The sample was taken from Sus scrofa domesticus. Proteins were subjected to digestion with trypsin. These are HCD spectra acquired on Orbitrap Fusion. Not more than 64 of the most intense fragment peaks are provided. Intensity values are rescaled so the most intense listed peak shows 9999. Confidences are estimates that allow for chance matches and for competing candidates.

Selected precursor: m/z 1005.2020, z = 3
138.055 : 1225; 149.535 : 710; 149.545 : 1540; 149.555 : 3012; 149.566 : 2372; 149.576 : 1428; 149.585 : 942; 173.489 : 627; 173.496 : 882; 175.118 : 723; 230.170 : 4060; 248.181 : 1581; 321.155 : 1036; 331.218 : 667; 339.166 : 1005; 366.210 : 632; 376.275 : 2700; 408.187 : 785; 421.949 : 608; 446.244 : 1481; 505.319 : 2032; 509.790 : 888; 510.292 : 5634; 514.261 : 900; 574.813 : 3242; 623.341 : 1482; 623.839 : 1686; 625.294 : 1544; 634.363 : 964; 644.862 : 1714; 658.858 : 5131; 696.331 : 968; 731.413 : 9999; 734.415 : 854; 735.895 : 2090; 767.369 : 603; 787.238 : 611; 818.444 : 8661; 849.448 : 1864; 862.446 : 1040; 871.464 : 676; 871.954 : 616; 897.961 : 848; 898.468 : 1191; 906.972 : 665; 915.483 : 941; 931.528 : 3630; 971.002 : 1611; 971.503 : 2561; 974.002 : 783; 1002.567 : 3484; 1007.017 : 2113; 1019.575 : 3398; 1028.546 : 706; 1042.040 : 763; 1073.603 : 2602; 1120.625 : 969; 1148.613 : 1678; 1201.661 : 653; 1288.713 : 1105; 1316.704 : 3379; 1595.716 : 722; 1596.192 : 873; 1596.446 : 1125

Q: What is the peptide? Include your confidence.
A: {"[TMT6plex]-TDK[TMT6plex]TDEPAPGPSSAQAALSPEEK[TMT6plex]": "secure"}

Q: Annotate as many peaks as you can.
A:
* 376.275 = y1
* 505.319 = y2
* 634.363 = y3
* 731.413 = y4
* 366.210 = y4^2
* 818.444 = y5
* 931.528 = y6
* 1002.567 = y7
* 1073.603 = y8
* 1201.661 = y9
* 849.448 = y15^2
* 331.218 = b1
* 446.244 = b2
* 1019.575 = b5
* 510.292 = b5^2
* 1148.613 = b6
* 574.813 = b6^2
* 623.341 = b7^2
* 1316.704 = b8
* 658.858 = b8^2
* 735.895 = b10^2
* 906.972 = b14^2
* 971.002 = b15^2
* 1042.040 = b17^2
* 862.446 = b13-H2O^2
* 897.961 = b14-H2O^2
* 1120.625 = a6
* 1288.713 = a8
* 339.166 = internal-PGPS
* 230.170 = whole tag
* 623.839 = b7^2 isotope
* 898.468 = b14-H2O^2 isotope
* 971.503 = b15^2 isotope

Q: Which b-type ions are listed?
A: b1, b2, b5, b6, b7, b8, b10, b14, b15 and b17.

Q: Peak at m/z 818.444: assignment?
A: The annotation at m/z 818.444 is y5, which stands for the last 5 residues (SPEEK), charge 1+.

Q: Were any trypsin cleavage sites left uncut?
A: Cleavage was missed after K3, for a total of 1.

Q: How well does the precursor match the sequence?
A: The m/z calculates to 1005.2026, so the error is -0.6 ppm.